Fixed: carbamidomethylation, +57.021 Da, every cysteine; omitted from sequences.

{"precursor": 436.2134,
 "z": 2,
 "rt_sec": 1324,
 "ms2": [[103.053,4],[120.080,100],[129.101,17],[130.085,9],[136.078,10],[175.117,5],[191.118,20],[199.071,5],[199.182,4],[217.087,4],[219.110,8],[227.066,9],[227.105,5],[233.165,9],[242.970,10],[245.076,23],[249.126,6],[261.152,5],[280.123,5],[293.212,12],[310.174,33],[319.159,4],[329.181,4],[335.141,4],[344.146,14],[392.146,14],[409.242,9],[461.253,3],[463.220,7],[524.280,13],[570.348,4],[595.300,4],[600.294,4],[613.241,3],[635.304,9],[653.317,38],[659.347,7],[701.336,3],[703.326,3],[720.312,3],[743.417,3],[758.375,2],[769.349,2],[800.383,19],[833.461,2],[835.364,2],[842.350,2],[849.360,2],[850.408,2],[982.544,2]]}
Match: AFEDVYK (prob. 99%)
PTMs: none
Molecular formula: C41H58N8O13
Matched intensity: 71%
Bonds covered: 5 of 6
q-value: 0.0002
Ions assigned: imm F at 120.080; y5 at 653.317; y2 at 310.174; int. ED at 245.076; a2 at 191.118; y6 at 800.383; y1-H2O at 129.101; int. FED at 392.146; int. EDV at 344.146; y4 at 524.280; imm Y at 136.078; int. ED-H2O at 227.066; y5-H2O at 635.304; y1-NH3 at 130.085; y3 at 409.242; b2 at 219.110

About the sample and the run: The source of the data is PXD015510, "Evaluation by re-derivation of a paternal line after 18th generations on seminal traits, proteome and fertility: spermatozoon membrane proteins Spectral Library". Taxonomy: Oryctolagus cuniculus cuniculus. Sample details: strain: paternal line R; material: spermatozoa. Proteolytic enzyme: trypsin. Data were collected on TripleTOF 5600.